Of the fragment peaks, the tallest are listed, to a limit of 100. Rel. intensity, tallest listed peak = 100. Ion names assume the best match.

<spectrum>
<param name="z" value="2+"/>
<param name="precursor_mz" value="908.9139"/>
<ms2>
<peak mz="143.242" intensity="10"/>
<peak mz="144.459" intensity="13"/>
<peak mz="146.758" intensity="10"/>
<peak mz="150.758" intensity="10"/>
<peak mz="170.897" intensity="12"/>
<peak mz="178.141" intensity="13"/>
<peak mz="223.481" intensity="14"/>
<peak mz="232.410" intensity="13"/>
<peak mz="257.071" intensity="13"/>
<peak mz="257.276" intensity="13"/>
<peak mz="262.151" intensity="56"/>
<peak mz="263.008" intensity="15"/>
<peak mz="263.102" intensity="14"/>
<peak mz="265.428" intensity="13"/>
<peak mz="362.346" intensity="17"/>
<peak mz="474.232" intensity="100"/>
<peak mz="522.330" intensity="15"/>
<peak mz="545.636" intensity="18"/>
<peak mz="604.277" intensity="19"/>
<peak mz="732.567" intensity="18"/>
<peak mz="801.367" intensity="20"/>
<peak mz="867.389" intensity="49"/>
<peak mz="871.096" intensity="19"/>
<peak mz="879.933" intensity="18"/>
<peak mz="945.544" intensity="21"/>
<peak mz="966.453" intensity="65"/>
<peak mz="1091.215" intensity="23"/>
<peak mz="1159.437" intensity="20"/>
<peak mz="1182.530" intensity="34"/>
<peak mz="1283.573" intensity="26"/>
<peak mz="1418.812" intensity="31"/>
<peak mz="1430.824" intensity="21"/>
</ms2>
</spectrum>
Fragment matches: 262.151 [y(2)] | 263.102 [int DF] | 474.232 [y(4)] | 867.389 [y(7)] | 966.453 [y(8)] | 1182.530 [y(10)] | 1283.573 [y(11)]
Suggested sequence: AVTDFTSEVTYEPDSR
How sure: highly likely, 90%
Other possibilities: n/a
Modified residues: none
Precursor mass error: -1.7 ppm
Bonds covered: 6 of 15
Organism: Mus musculus

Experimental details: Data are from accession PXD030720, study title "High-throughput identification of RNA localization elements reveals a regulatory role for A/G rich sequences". The sample was prepared from Mus musculus. The study identifies RNA sequence elements in mouse 3′ UTRs that direct transcripts to neurites, using a massively parallel reporter assay in neuronal cell lines. Proteins binding the identified localization elements were found by pull-down with desthiobiotinylated RNA probes from lysates of differentiated CAD or N2a cells, followed by LC-MS/MS. The sample: material: RNA pull-down eluate from differentiated neuronal cell lysate; extract: desthiobiotinylated RNA affinity purification. Proteolysis was carried out with trypsin. MS instrument: Q Exactive HF. Fragment peaks have been charge-reduced to 1+ wherever their charge could be determined.